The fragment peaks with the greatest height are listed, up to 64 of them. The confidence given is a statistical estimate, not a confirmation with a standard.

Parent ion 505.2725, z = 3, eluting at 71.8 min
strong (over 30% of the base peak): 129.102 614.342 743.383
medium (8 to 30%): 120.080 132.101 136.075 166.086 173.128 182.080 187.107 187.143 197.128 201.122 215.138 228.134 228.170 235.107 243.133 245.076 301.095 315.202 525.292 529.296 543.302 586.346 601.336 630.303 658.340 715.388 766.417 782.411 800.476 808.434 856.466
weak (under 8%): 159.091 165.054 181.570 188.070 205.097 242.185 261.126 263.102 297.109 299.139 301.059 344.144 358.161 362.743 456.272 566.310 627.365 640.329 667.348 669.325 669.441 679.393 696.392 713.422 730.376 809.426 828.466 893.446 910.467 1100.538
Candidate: RWLSAEIEDVKPA
P(correct): 99%
Calculated mass: 1512.7936 Da; Precursor error: +1.3 ppm; Bonds covered: 9 of 12; Specificity: one end was not made by the enzyme
Fragment ions:
187.107	y2+ +PA
315.202	y3+ +K
529.296	y5+ +DV
658.340	y6+ +E
456.272	b3+ +RWL
543.302	b4+ +S
614.342	b5+ +A
743.383	b6+ +E
856.466	b7+ +I
1100.538	b9+ +ED
640.329	y6-H2O+
525.292	b4-H2O+
586.346	a5+
715.388	a6+
828.466	a7+
344.144	internal-EDV
358.161	internal-IED
159.091	Imm-W

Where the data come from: The sample is from Homo sapiens. Protein digestion was performed with chymotrypsin. Instrument = Orbitrap Eclipse; fragmentation = HCD.